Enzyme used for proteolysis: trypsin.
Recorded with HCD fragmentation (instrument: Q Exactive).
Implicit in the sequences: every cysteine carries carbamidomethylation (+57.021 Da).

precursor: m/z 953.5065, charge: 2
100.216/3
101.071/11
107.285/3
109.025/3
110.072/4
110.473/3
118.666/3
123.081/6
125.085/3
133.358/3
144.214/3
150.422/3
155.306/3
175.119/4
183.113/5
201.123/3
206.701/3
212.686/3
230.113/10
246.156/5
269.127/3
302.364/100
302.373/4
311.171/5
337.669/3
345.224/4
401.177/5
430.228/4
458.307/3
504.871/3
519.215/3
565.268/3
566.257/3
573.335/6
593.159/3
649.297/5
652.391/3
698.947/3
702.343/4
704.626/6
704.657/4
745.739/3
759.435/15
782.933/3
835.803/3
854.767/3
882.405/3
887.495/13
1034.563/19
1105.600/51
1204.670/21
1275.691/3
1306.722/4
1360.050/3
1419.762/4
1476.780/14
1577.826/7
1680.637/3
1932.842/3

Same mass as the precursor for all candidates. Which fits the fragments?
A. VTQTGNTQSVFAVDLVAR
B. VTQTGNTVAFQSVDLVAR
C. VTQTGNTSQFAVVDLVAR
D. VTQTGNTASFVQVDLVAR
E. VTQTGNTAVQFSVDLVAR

VTQTGNTVAFQSVDLVAR, candidate B. Matches among the b and y ions: 12 for A, 16 for B, 12 for C, 12 for D and 14 for E.

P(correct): 99%
Identified fragments:
ion	m/z
y1	175.119
y2	246.156
y3	345.224
y4	458.307
y5	573.335
y7	759.435
y8	887.495
y9	1034.563
y10	1105.600
y11	1204.670
y13	1419.762
y14	1476.780
y15	1577.826
b2	201.123
b4	430.228
b7	702.343
b2-H2O	183.113
b3-H2O	311.171
TQ internal	230.113
QTGN internal	401.177
immonium Q	101.071